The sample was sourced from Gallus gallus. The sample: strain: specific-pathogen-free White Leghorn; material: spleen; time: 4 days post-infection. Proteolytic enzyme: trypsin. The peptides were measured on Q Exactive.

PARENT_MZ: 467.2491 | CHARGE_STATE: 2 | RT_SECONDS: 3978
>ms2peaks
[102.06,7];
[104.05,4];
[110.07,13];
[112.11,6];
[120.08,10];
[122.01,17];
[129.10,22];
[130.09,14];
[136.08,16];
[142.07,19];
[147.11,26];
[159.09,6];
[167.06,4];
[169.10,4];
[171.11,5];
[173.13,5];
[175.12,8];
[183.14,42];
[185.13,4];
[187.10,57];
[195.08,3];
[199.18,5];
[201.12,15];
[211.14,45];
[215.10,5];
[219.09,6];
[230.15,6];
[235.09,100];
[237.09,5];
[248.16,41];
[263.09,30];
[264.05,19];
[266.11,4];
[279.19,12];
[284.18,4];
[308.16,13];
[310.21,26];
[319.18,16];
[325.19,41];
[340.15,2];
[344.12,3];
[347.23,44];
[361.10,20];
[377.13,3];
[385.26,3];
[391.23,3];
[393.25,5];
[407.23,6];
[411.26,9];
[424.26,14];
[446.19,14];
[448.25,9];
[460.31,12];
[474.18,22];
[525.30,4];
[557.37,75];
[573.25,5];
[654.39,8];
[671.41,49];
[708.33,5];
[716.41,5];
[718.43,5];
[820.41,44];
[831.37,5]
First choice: LC(mmts)NPIVTK - 0.50 / IC(mmts)NPIVTK - 0.50
Mass alone cannot separate the I and L versions.
Observed mass: 932.484 Da
Fragment annotation for the first candidate:
* 130.09 = y1-17
* 147.11 = y1
* 173.13 = internal-VT-28
* 201.12 = internal-VT
* 230.15 = y2-18
* 235.09 = a2
* 248.16 = y2
* 263.09 = b2
* 264.05 = internal-C(mmts)N
* 279.19 = y5^2+
* 325.19 = internal-NPI
* 347.23 = y3
* 361.10 = internal-C(mmts)NP
* 377.13 = b3
* 411.26 = internal-PIVT
* 424.26 = internal-NPIV
* 446.19 = a4
* 460.31 = y4
* 474.18 = b4
* 557.37 = y5
* 654.39 = y6-17
* 671.41 = y6
* 820.41 = y7